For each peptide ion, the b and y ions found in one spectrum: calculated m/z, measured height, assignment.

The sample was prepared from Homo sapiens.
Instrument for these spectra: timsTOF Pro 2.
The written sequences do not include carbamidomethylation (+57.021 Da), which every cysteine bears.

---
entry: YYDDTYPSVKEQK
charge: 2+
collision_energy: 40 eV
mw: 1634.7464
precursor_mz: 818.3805
msms:
  327.134: 100  # b2
  404.214: 44  # y3
  442.161: 78  # b3
  532.309: 34  # y4
  557.188: 28  # b4
  631.377: 19  # y5
  658.235: 34  # b5
  815.462: 78  # y7
  821.299: 34  # b6
  918.352: 24  # b7
  978.525: 33  # y8
  1005.384: 44  # b8
  1079.573: 31  # y9
  1104.452: 40  # b9
  1194.600: 30  # y10
  1309.627: 33  # y11
  1361.590: 22  # b11

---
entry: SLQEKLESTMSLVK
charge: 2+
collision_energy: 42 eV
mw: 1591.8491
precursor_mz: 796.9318
msms:
  329.182: 59  # b3
  359.265: 100  # y3
  699.404: 77  # b6
  828.446: 32  # b7
  894.460: 100  # y8
  1007.544: 55  # y9
  1264.682: 30  # y11

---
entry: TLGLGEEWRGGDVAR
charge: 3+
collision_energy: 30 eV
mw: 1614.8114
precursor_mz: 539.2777
msms:
  215.139: 23  # b2
  345.224: 20  # y3
  458.741: 48  # y8^2
  460.251: 21  # y4
  517.273: 24  # y5
  523.262: 37  # y9^2
  574.294: 23  # y6
  587.784: 45  # y10^2
  616.294: 73  # y11^2
  672.836: 68  # y12^2
  700.351: 28  # b7
  701.347: 100  # y13^2
  721.357: 32  # b14^2
  757.889: 29  # y14^2

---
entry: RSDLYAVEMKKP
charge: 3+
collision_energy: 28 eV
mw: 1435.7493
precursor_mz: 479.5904
msms:
  244.166: 17  # y2
  318.161: 36  # b5^2
  353.680: 48  # b6^2
  359.167: 29  # b3
  366.210: 32  # y6^2
  401.728: 33  # y7^2
  472.251: 65  # b4
  503.301: 32  # y4
  632.344: 32  # y5
  635.315: 39  # b5
  661.350: 30  # b11^2
  706.352: 100  # b6
  731.412: 17  # y6
  802.449: 16  # y7
  805.420: 19  # b7
  934.463: 9  # b8
  1065.503: 34  # b9
  1193.598: 18  # b10
  1193.623: 20  # y10

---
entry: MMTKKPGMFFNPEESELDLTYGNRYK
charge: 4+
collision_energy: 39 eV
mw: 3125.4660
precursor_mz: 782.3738
msms:
  263.088: 54  # b2
  364.136: 31  # b3
  400.706: 51  # y6^2
  451.230: 57  # y7^2
  466.277: 30  # y3
  565.285: 35  # y9^2
  580.320: 42  # y4
  600.292: 30  # b10^2
  620.326: 28  # b5
  621.828: 42  # y10^2
  637.342: 54  # y5
  657.314: 100  # b11^2
  686.349: 33  # y11^2
  705.840: 30  # b12^2
  729.865: 5  # y12^2
  770.361: 39  # b13^2
  774.400: 18  # b7
  794.386: 72  # y13^2
  800.405: 99  # y6
  834.883: 43  # b14^2
  858.907: 34  # y14^2
  878.399: 46  # b15^2
  901.453: 65  # y7
  905.441: 25  # b8
  907.434: 45  # y15^2
  942.920: 17  # b16^2
  964.455: 51  # y16^2
  999.462: 34  # b17^2
  1014.537: 47  # y8
  1037.990: 24  # y17^2
  1052.509: 32  # b9
  1056.976: 6  # b18^2
  1111.524: 12  # y18^2
  1113.518: 41  # b19^2
  1129.564: 30  # y9
  1164.042: 39  # b20^2
  1199.577: 17  # b10
  1242.648: 27  # y10
  1254.081: 51  # y21^2
  1313.620: 28  # b11
  1371.690: 17  # y11
  1458.722: 20  # y12

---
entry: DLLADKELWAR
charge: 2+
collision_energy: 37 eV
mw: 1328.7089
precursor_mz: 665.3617
msms:
  229.118: 75  # b2
  342.202: 75  # b3
  432.235: 63  # y3
  545.319: 100  # y4
  674.362: 73  # y5
  917.484: 74  # y7
  988.521: 64  # y8
  1101.605: 43  # y9

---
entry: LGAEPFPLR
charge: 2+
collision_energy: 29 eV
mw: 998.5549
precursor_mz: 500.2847
msms:
  242.150: 24  # b3
  371.193: 30  # b4
  385.256: 26  # y3
  532.324: 20  # y4
  615.314: 20  # b6
  629.377: 100  # y5
  758.420: 26  # y6
  829.457: 26  # y7
  886.478: 22  # y8

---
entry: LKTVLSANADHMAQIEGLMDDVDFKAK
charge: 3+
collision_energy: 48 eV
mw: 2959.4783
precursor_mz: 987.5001
msms:
  242.186: 64  # b2
  343.234: 52  # b3
  493.313: 65  # y4
  555.386: 72  # b5
  608.340: 35  # y5
  641.335: 23  # b12^2
  642.419: 64  # b6
  684.329: 51  # y12^2
  707.409: 34  # y6
  713.456: 27  # b7
  740.871: 45  # y13^2
  740.882: 68  # b14^2
  797.424: 56  # b15^2
  822.436: 17  # y7
  840.419: 66  # y15^2
  861.946: 53  # b16^2
  890.457: 58  # b17^2
  898.536: 34  # b9
  937.463: 60  # y8
  946.999: 44  # b18^2
  1013.563: 14  # b10
  1068.503: 54  # y9
  1124.522: 45  # y20^2
  1160.041: 52  # y21^2
  1181.587: 30  # y10
  1203.557: 84  # y22^2
  1234.593: 85  # b23^2
  1238.609: 28  # y11
  1260.099: 100  # y23^2
  1308.128: 35  # b24^2
  1309.633: 41  # y24^2
  1360.157: 53  # y25^2
  1367.651: 6  # y12
  1480.735: 59  # y13
  1480.758: 51  # b14

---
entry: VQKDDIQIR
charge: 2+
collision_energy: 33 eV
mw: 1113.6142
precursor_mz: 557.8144
msms:
  228.134: 78  # b2
  288.203: 61  # y2
  416.262: 100  # y3
  471.256: 42  # b4
  529.346: 77  # y4
  586.283: 57  # b5
  644.373: 31  # y5
  759.400: 72  # y6
  887.495: 63  # y7
  1015.553: 6  # y8

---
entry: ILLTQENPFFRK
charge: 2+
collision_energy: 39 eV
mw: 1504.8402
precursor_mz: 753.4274
msms:
  227.175: 54  # b2
  303.214: 48  # y2
  340.259: 44  # b3
  441.307: 47  # b4
  450.282: 25  # y3
  569.366: 52  # b5
  694.404: 50  # y5
  698.408: 59  # b6
  808.446: 66  # y6
  812.451: 14  # b7
  937.489: 72  # y7
  1056.572: 13  # b9
  1065.548: 100  # y8
  1166.595: 48  # y9
  1203.641: 15  # b10
  1279.679: 36  # y10
  1359.742: 18  # b11
  1392.763: 34  # y11

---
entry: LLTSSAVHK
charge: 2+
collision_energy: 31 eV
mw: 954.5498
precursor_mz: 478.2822
msms:
  284.172: 62  # y2
  383.240: 15  # y3
  454.277: 33  # y4
  541.309: 11  # y5
  628.341: 31  # y6
  729.389: 100  # y7
  809.452: 24  # b8
  842.473: 33  # y8

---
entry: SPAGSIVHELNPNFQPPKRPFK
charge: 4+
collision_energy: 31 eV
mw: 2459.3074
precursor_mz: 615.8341
msms:
  256.129: 19  # b3
  400.183: 70  # b5
  439.722: 76  # b9^2
  547.335: 82  # y4
  553.285: 80  # b11^2
  601.812: 100  # b12^2
  612.335: 99  # b7
  629.856: 50  # y10^2
  658.833: 93  # b13^2
  678.383: 54  # y11^2
  735.404: 54  # y12^2
  749.394: 22  # b8
  772.483: 90  # y6
  791.946: 46  # y13^2
  856.468: 70  # y14^2
  869.536: 70  # y7
  878.437: 57  # b9
  991.521: 57  # b10
  997.594: 45  # y8
  1105.564: 88  # b11
  1144.663: 23  # y9